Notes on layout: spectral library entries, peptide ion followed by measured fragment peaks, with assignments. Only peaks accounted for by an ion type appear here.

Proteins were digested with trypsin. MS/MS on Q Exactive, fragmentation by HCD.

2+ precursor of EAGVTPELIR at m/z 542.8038
129.1026	679	int GV-CO
157.0970	46	int GV
158.0924	115	y1-NH3
171.1129	59	int TP-CO
173.0924	212	a2
175.1193	483	y1
183.0768	307	b2-H2O
199.1079	48	int TP
201.0873	93	b2
201.1235	106	int VT
227.1031	68	int PE
240.1346	57	int GVT-H2O
258.1080	85	b3
258.1450	127	int GVT
271.1774	42	y2-NH3
288.2027	45	y2
314.1959	151	y5^2+
329.1817	56	int AGVT
339.1663	66	b4-H2O
340.1850	82	int PEL
401.2870	156	y3
440.2148	130	b5-H2O
530.3310	94	y4
610.3622	50	y5-NH3
627.3825	999	y5
728.4310	572	y6
827.5007	49	y7
884.5206	244	y8
Chance of being right: 99%

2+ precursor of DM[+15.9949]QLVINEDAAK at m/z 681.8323
129.1026	744	y1-H2O
130.0865	265	y1-NH3
147.1130	603	y1
199.0717	271	b2-CH4SO
201.1232	166	y2-NH3
218.1501	243	y2
263.0699	840	b2
289.1875	308	y3
327.1302	352	b3-CH4SO
359.1189	165	int NED
391.1281	999	b3
404.2137	292	y4
430.1593	176	int NEDA
476.2174	127	a4
504.2138	359	b4
533.2562	170	y5
647.2996	631	y6
760.3824	827	y7
859.4534	798	y8
972.5407	377	y9
1083.5737	149	y10-NH3
1100.5863	173	y10
Chance of being right: 99%

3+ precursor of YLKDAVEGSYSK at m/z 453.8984
129.1025	432	y1-H2O
130.0865	116	y1-NH3
136.0759	999	imm. Y
143.1182	87	int AV-CO
145.0610	54	int GS
147.1129	160	y1
159.0769	25	int DA-CO
171.1129	72	int AV
187.0716	31	int DA
216.1346	109	y2-H2O
223.1079	62	int SY-CO
234.1451	341	y2
242.1865	32	int LK
244.1298	56	int KD
249.1601	197	a2
251.1023	41	int SY
256.0929	29	int EGS-H2O
274.1031	28	int EGS
277.1555	45	b2
315.1669	90	int KDA
357.2125	24	int LKD
397.2084	123	y3
414.2352	52	int KDAV
484.2401	65	y4
502.2684	28	b4-H2O
520.2791	46	b4
523.2529	34	y5-H2O
541.2626	210	y5
563.3226	27	a5
591.3146	140	b5
652.2938	104	y6-H2O
670.3045	177	y6
690.3876	39	b6
955.4392	41	y9
Chance of being right: 99%